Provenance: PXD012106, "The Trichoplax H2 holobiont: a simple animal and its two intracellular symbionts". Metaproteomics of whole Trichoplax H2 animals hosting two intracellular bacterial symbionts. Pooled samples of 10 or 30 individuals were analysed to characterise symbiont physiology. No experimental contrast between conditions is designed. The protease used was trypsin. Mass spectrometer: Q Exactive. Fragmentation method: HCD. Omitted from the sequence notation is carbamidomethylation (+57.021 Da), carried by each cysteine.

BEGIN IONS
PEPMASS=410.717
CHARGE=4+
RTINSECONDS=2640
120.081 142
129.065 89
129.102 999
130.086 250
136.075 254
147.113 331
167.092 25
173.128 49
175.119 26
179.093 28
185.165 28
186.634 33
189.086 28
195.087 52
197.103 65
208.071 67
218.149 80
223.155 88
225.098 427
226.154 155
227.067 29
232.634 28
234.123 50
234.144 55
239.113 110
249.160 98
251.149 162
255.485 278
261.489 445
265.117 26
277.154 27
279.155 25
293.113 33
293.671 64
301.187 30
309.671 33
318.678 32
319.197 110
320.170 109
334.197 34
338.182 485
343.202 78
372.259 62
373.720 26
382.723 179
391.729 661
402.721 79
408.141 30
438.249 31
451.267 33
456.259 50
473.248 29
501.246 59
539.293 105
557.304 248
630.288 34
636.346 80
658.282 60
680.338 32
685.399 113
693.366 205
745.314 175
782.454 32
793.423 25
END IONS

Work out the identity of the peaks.
y1-H2O 129.102
y7^2 391.729
b3 338.182
y7^3 261.489
internal SH 225.098
y1 147.113
Imm-Y 136.075
y1-NH3 130.086
y5 557.304
y7-H2O^2 382.723
internal HL 251.149
internal PK 226.154
y6 685.399
internal TH 239.113
y3 319.197
b3-H2O 320.170
y5-H2O 539.293
internal LY-CO 249.160
internal HL-CO 223.155
internal PKTHTA 636.346
y2 218.149
y6^2 343.202
internal SH-CO 197.103
internal SHLY 501.246
y4 456.259
a2 173.128
y6-H2O^2 334.197
internal YE 293.113
b4 451.267
y7 782.454
y4-H2O 438.249
y3-H2O 301.187
internal YED 408.141
internal LY 277.154
internal YE-CO 265.117
y5^2 279.155

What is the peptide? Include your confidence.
{"ISHLYEDPKTHTAK": "98%"}

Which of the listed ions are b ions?
b3 and b4.

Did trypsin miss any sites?
1 skipped, after K9.

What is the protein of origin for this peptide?
GDP-mannose 4,6 dehydratase (TRIADDRAFT_50808, B3S7D6, Trichoplax adhaerens), residues 52 to 65.

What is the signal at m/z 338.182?
m/z 338.182: b3, the first 3 residues (ISH), charge 1+.